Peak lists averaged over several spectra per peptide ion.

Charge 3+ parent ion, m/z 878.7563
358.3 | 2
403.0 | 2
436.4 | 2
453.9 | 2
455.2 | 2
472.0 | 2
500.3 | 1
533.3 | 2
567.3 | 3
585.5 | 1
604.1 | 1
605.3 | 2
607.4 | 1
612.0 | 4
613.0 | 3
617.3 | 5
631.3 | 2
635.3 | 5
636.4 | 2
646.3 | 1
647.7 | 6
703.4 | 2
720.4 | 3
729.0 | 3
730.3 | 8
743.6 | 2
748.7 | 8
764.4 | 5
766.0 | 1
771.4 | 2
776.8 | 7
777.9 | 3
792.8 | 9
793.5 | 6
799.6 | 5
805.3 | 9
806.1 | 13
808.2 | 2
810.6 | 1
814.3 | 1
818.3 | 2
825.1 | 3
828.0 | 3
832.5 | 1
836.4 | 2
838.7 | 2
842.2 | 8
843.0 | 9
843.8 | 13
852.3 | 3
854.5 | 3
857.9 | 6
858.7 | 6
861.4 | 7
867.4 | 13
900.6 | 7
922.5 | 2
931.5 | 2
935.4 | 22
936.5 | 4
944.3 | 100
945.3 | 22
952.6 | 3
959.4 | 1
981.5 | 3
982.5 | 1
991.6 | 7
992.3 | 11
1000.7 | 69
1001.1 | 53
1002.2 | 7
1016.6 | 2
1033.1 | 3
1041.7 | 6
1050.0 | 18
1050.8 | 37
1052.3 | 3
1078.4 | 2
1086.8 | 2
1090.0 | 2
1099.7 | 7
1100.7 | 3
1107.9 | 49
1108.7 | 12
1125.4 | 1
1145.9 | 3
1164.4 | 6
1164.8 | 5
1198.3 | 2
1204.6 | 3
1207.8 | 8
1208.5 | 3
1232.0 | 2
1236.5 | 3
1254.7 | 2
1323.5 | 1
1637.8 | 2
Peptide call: GYSLDVLSNTGAYASHGHSIASAGGNK [98%]
Molecular formula: C112H172N34O40
Theoretical neutral mass: 2633.2470 Da
Share of listed intensity explained: 44%
Backbone bonds with an ion: 10 of 26
Protein: Putative xanthine dehydrogenase molybdenum-binding subunit XdhA (xdhA, Q46799)
Taxon: Escherichia coli
Peak labels:
ion	m/z
y13^2	612.0
y14^2	647.7
y15^2	729.0
b7	748.7
y18^2	843.8
y19^2	900.6
y20-18^2	935.4
y20^2	944.3
y21^2	1000.7
y22^2	1050.0
y23^2 or b11	1107.9
y24^2	1164.4
y25^2	1207.8

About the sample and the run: The sample was sourced from Escherichia coli. Spectra were acquired by CID fragmentation. Expect fragment mass errors of up to 0.5 m/z.